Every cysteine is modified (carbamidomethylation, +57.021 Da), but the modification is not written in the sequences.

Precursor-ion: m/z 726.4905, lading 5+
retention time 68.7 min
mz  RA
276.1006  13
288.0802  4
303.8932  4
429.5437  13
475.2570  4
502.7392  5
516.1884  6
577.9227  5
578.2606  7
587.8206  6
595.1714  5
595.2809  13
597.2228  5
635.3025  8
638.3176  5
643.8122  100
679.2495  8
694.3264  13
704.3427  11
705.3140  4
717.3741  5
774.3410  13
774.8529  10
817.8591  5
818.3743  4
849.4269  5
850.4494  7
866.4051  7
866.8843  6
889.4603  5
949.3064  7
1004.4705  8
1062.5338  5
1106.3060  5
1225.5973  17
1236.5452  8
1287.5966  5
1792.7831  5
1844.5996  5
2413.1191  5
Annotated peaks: 643.81 y11^2; 774.34 y13^2; 429.54 y11^3; 595.28 y10^2; 694.33 y12^2; 1004.47 y8; 679.25 b6; 635.30 y11-NH3^2; 578.26 y15^3 13C; 866.41 y15^2; 949.31 b16^2; 516.19 b5; 502.74 y8^2; 577.92 y15^3; 817.86 y14^2; 638.32 y5; 475.26 y4; 288.08 int DDG
Suggested sequence: LDDGDYLCDDGCHNSCPSCTPGQTQHYKGDR (prob. 90%)
PTMs: only the fixed ones
Precursor error: +0.5 ppm
Explained intensity: 62%
Backbone bonds with an ion: 11 of 30
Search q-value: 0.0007
Source protein: Mucin-2 (Fcgbp, E9Q9C6)

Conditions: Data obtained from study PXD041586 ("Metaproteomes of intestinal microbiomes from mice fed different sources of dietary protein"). Conditions of this sample: strain: C57BL/6J; material: feces; treatment: 20% casein protein diet. Proteolytic enzyme: trypsin. Fragmentation: HCD; instrument: Q Exactive HF.